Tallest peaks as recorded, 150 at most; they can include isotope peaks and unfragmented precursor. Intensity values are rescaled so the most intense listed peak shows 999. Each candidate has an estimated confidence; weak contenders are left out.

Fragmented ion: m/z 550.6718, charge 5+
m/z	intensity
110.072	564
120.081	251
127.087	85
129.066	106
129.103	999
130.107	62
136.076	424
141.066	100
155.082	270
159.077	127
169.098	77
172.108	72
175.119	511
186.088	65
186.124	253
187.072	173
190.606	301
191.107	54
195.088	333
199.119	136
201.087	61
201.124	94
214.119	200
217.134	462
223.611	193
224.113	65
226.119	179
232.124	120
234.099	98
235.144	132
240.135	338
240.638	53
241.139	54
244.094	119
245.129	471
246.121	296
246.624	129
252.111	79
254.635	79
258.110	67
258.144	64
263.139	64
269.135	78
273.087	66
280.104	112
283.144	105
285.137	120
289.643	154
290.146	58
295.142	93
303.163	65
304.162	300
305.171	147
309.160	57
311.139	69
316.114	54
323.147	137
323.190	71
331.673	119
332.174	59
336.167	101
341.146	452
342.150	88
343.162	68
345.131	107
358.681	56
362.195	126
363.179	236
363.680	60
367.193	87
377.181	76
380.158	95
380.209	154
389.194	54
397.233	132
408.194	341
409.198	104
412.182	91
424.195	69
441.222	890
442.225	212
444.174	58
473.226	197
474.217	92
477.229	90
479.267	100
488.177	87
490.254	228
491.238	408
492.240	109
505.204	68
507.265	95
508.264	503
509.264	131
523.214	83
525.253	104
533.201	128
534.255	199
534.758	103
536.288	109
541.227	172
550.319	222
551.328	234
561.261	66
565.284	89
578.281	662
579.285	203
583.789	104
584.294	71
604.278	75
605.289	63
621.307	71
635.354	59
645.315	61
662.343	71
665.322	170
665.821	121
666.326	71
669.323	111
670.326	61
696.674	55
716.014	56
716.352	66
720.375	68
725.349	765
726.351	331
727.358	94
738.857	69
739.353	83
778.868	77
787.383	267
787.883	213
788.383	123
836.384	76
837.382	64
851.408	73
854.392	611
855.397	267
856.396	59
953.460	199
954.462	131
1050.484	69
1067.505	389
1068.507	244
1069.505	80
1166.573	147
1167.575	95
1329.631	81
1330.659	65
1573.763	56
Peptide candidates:
  KGHGQPGADAEKPFYVNVEFHHER, confident, 99%
PTMs: none; Chemical formula: C123H177N37O36; Calculated monoisotopic mass: 2748.3157 Da; Matched intensity: 78%; Protein's organism: Homo sapiens; Observed mass: 2748.323 Da
Assigned peaks: 110.072 (imm. H), 120.081 (imm. F), 127.087 (int(PG-CO)), 129.066 (int(GA)), 136.076 (imm. Y), 155.082 (int(PG)), 159.077 (int(AD-CO)), 169.098 (b2-NH3), 175.119 (y1), 186.088 (int(GQ)), 186.124 (b2), 187.072 (int(AD)), 190.606 (b4^2), 191.107 (b4^2+i), 195.088 (int(GH)), 201.087 (int(AE)), 214.119 (int(VN)), 226.119 (int(QP)), 235.144 (int(YV-CO)), 240.135 (int(EK-H2O)), 241.139 (int(EK-H2O)+i), 244.094 (int(GAD)), 245.129 (b8^3), 246.121 (b5-NH3^2), 246.624 (b5-NH3^2+i), 252.111 (int(GHG)), 254.635 (b5^2), 258.110 (int(ADA)), 258.144 (int(EK)), 263.139 (int(YV)), 283.144 (int(FY-CO)), 285.137 (int(FH)), 289.643 (y4^2), 290.146 (y4^2+i), 303.163 (b6^2), 304.162 (y2), 305.171 (b3-H2O), 311.139 (int(FY)), 316.114 (int(DAE)), 323.147 (int(HGQ)), 331.673 (b7^2), 332.174 (b7^2+i), 341.146 (int(PGAD)), 342.150 (int(PGAD)+i), 343.162 (int(NVE)), 358.681 (b8-NH3^2), 362.195 (b4-H2O), 363.179 (y5^2), 363.680 (y5^2+i), 367.193 (b8^2), 377.181 (int(YVN)), 380.209 (b4), 408.194 (int(PFY)), 409.198 (int(PFY)+i), 412.182 (int(PGADA)), 424.195 (y3-NH3), 441.222 (y3), 442.225 (y3+i), 477.229 (y7^2), 490.254 (b5-H2O), 491.238 (b5-NH3), 492.240 (b5-NH3+i), 507.265 (int(PFYV)), 508.264 (b5), 509.264 (b5+i), 525.253 (y12^3), 534.255 (y8^2), 534.758 (y8^2+i), 536.288 (int(KPFY)), 541.227 (int(PGADAE)), 578.281 (y4), 579.285 (y4+i), 583.789 (y9^2), 584.294 (y9^2+i), 621.307 (int(PFYVN)), 645.315 (b7-NH3), 662.343 (b7), 665.322 (y10^2), 665.821 (y10^2+i), 666.326 (y10^2+2i), 696.674 (y17^3), 720.375 (int(PFYVNV)), 725.349 (y5), 726.351 (y5+i), 727.358 (y5+2i), 738.857 (y11^2), 739.353 (y11^2+i), 778.868 (y12-NH3^2), 787.383 (y12^2), 787.883 (y12^2+i), 788.383 (y12^2+2i), 836.384 (y6-H2O), 837.382 (y6-H2O+i), 854.392 (y6), 855.397 (y6+i), 856.396 (y6+2i), 953.460 (y7), 954.462 (y7+i), 1050.484 (y8-NH3), 1067.505 (y8), 1068.507 (y8+i), 1069.505 (y8+2i), 1166.573 (y9), 1167.575 (y9+i), 1329.631 (y10), 1573.763 (y12)

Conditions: Species: Homo sapiens. Protease used: trypsin. Method used for fragmentation: HCD.